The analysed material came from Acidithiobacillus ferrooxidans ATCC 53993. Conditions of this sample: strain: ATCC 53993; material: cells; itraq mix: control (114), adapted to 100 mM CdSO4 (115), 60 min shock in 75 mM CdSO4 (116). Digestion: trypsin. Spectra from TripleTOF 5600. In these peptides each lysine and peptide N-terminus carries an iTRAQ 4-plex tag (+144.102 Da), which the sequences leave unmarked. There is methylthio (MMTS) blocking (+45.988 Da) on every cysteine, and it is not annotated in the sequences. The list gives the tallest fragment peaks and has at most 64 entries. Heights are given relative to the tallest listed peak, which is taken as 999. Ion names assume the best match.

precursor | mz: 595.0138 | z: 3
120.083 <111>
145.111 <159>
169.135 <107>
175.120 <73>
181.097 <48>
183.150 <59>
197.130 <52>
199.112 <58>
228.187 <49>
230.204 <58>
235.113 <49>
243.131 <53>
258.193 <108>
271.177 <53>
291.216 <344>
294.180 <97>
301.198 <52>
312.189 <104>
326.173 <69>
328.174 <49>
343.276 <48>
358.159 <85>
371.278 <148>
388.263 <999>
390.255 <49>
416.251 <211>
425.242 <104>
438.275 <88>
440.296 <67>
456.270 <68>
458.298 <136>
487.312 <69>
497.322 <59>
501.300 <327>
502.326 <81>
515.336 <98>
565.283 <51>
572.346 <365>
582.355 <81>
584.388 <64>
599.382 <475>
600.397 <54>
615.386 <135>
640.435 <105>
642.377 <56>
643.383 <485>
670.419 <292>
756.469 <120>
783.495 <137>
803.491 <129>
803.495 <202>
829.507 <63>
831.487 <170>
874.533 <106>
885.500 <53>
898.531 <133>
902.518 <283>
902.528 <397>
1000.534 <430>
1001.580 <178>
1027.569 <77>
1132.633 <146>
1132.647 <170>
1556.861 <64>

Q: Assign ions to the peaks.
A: 175.120 y1+, 502.326 y4+, 599.382 y5+, 670.419 y6+, 783.495 y7+, 898.531 y8+, 1027.569 y9+, 258.193 b1+, 371.278 b2+, 458.298 b3+, 515.336 b4+, 572.346 b5+, 643.383 b6+, 756.469 b7+, 885.500 b8+, 1000.534 b9+, 271.177 y2-NH3+, 582.355 y5-NH3+, 440.296 b3-H2O+, 497.322 b4-H2O+, 343.276 a2+, 615.386 a6+, 294.180 int(PTL-H2O), 312.189 int(PTL), 358.159 int(LED)

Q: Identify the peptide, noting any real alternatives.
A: IISGGALEDLAPTLLR, confident

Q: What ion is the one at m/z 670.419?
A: The ion y6+ gives the peak at m/z 670.419; it corresponds to the last 6 residues (APTLLR), charge 1+.

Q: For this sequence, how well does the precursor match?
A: Since the calculated m/z is 595.0197, the error works out to -9.9 ppm.

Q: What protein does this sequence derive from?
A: 2,3-bisphosphoglycerate-independent phosphoglycerate mutase (gpmI, A0A2W1K702), residues 475 to 490.

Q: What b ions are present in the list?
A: b1, b2, b3, b4, b5, b6, b7, b8 and b9.